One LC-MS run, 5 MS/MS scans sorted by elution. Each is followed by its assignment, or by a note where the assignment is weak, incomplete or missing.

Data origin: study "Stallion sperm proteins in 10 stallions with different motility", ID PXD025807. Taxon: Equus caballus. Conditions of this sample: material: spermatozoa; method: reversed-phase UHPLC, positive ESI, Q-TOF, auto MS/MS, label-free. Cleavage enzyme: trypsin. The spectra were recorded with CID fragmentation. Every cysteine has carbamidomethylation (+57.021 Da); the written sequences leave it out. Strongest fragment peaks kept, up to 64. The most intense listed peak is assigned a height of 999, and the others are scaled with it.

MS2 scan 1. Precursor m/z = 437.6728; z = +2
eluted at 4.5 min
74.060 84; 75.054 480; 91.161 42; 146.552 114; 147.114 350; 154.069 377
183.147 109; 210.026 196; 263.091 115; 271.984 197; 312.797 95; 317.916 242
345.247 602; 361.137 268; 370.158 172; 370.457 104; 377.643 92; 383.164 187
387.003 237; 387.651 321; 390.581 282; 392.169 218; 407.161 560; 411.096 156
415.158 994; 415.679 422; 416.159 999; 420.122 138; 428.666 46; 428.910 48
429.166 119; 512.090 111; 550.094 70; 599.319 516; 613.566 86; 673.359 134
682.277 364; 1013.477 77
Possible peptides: no reliable match
Precursor neutral mass: 873.331 Da

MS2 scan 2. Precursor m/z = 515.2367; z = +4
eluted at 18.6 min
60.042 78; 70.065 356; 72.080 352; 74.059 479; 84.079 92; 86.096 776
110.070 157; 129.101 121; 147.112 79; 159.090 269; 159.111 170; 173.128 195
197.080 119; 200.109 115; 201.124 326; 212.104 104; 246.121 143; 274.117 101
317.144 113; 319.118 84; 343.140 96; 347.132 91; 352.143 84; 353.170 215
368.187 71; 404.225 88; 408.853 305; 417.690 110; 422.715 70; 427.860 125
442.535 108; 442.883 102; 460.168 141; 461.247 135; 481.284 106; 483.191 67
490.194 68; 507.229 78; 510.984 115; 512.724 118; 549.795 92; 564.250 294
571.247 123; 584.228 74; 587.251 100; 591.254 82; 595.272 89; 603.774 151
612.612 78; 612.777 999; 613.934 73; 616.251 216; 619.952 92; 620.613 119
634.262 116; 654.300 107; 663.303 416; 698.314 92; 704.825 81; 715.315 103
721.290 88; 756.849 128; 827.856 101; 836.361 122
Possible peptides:
- ISWCSVTPNYDHHGAWK, confident, 99%
PTMs: only the fixed ones
Elemental formula: C93H128N26O26S
Calculated mass: 2056.9214 Da
Error: -1.8 ppm
Share of listed intensity explained: 69%
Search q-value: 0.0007
Precursor neutral mass: 2056.918 Da
Stretches of unproven order: I1-S2, C4-S5, Y10-D11, A15-W16
Explained peaks: 147.112 y_1 | 74.059 y_1++ | 404.225 y_3 | 461.247 y_4 | 200.109 y_5+++ | 368.187 y_6++ | 507.229 y_8++ | 564.250 y_9++ | 612.777 y_10++ | 408.853 y_10+++ | 663.303 y_11++ | 442.535 y_11+++ | 836.361 y_14++ | 201.124 b_2 | 634.262 b_5 | 827.856 b_14++ | 129.101 y_1-H2O | 603.774 y_10-H2O++ | 654.300 y_11-H2O++ | 616.251 b_5-H2O | 715.315 b_6-H2O | 173.128 a_2 | 510.984 p-NH3++++ | 212.104 internal PN | 246.121 internal SW-CO | 274.117 internal SW | 490.194 internal PNYD | 70.065 imm. P | 72.080 imm. V | 84.079 imm. K-NH3 | 86.096 imm. L/I | 110.070 imm. H | 159.090 imm. W

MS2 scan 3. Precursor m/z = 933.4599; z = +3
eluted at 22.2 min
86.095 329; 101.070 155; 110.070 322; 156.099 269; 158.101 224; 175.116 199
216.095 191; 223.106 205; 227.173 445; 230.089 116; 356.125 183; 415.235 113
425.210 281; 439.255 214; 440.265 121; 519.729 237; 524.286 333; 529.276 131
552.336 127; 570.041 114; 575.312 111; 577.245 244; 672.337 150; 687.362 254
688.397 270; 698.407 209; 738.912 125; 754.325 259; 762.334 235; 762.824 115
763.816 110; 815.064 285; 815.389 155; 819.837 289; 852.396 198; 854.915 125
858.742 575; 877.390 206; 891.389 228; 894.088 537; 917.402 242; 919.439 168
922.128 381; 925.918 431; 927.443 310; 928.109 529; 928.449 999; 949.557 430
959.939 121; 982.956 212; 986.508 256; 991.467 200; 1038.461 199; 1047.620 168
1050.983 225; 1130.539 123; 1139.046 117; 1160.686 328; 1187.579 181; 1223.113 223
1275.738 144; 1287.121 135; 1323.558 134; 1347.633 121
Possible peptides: no reliable match
Precursor neutral mass: 2797.358 Da

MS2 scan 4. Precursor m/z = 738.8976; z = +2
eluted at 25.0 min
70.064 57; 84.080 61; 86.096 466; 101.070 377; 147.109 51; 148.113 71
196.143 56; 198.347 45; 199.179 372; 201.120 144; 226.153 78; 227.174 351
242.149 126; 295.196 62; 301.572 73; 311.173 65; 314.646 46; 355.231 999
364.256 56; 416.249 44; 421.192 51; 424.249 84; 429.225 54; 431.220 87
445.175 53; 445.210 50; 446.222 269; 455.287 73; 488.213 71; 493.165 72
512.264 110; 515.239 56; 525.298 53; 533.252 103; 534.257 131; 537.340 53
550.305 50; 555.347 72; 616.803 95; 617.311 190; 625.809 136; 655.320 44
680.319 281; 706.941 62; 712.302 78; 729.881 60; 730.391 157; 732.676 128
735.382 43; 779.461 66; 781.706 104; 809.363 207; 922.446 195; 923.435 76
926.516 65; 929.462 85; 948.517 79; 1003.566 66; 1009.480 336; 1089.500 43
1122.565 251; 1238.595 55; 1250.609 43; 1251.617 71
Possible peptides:
- LLQLSLEFSPDSK, confident, 99%
PTMs: none
Elemental formula: C67H109N15O22
Calculated mass: 1475.7872 Da
Error: -4.4 ppm
Share of listed intensity explained: 67%
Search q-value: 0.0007
Precursor neutral mass: 1475.781 Da
Stretches of unproven order: P10-K13
Explained peaks: 446.222 y_4 | 533.252 y_5 | 680.319 y_6 | 809.363 y_7 | 922.446 y_8 | 1009.480 y_9 | 1122.565 y_10 | 1250.609 y_11 | 625.809 y_11++ | 227.174 b_2 | 355.231 b_3 | 555.347 b_5 | 515.239 y_5-H2O | 616.803 y_11-H2O++ | 537.340 b_5-H2O | 779.461 b_7-H2O | 926.516 b_8-H2O | 199.179 a_2 | 729.881 p-H2O++ | 730.391 p-NH3++ | 201.120 internal LS | 242.149 internal LQ | 70.064 imm. P | 84.080 imm. K-NH3 | 86.096 imm. L/I | 101.070 imm. Q

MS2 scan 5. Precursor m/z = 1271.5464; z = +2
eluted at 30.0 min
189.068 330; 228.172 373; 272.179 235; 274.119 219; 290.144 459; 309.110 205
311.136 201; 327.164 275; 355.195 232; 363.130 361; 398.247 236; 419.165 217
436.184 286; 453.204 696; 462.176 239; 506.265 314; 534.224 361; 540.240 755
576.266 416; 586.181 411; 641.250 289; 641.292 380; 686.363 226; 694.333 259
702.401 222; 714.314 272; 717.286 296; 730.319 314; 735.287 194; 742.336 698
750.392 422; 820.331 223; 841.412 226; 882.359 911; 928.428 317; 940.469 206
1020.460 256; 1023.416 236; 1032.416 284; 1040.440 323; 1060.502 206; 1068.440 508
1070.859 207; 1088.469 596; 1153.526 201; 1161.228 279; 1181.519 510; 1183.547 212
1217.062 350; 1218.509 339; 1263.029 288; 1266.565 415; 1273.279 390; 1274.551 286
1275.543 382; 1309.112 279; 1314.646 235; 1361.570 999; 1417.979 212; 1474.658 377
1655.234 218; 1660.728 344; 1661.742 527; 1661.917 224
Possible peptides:
- CTTDGSLFWISWCSVTTSYDR, confident, 99%
PTMs: only the fixed ones
Elemental formula: C111H160N28O37S2
Calculated mass: 2541.0941 Da
Error: -6.2 ppm
Share of listed intensity explained: 51%
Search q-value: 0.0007
Precursor neutral mass: 2541.078 Da
Stretches of unproven order: C1-T3, D4-L7, D20-R21
Explained peaks: 290.144 y_2 | 453.204 y_3 | 540.240 y_4 | 641.292 y_5 | 742.336 y_6 | 841.412 y_7 | 928.428 y_8 | 1088.469 y_9 | 1274.551 y_10 | 1361.570 y_11 | 1474.658 y_12 | 1660.728 y_13 | 363.130 b_3 | 735.287 b_7 | 882.359 b_8 | 1068.440 b_9 | 1181.519 b_10 | 436.184 y_3-NH3 | 717.286 b_7-H2O | 1040.440 a_9 | 1153.526 a_10 | 1263.029 p-NH3++ | 274.119 internal SW | 1275.543 y_10 iso1 | 1661.742 y_13 iso1